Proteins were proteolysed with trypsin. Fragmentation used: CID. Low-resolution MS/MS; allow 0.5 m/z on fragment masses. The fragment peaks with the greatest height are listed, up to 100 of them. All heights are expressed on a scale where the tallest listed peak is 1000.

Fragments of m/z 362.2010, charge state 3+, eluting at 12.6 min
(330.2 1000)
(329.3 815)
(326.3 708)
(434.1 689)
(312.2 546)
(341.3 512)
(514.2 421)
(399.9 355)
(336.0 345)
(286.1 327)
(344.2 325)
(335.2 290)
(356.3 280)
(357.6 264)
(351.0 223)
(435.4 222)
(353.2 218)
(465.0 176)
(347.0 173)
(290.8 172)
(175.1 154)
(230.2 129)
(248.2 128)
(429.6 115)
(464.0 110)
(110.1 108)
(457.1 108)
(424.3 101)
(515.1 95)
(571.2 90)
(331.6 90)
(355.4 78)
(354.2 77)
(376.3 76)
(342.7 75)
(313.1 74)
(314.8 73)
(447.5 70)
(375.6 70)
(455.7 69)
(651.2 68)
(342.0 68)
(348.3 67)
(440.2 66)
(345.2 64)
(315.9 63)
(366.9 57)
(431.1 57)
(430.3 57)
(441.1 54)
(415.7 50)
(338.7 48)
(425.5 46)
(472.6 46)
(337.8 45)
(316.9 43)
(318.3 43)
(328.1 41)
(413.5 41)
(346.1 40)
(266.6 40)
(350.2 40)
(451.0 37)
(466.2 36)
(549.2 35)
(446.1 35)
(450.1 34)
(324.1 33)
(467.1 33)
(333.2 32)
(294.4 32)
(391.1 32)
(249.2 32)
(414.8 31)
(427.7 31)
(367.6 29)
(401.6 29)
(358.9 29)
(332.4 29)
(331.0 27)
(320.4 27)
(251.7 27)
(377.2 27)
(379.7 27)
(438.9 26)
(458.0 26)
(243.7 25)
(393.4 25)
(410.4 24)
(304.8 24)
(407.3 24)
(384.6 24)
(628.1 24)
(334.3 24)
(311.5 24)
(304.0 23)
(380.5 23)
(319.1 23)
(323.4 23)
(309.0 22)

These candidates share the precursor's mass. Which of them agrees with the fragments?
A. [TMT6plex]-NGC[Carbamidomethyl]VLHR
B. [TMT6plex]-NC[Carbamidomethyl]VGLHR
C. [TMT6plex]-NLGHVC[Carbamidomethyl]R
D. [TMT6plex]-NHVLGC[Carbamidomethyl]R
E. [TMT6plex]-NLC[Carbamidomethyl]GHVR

Answer: C

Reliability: confident
Fragment matches: 175.1: y1 | 335.2: y2 | 434.1: y3 | 571.2: y4 | 286.1: y4(2+) | 344.2: b1 | 514.2: b3 | 326.3: b4(2+) | 356.3: prec-18(3+) | 110.1: immonium H | 515.1: b3 iso1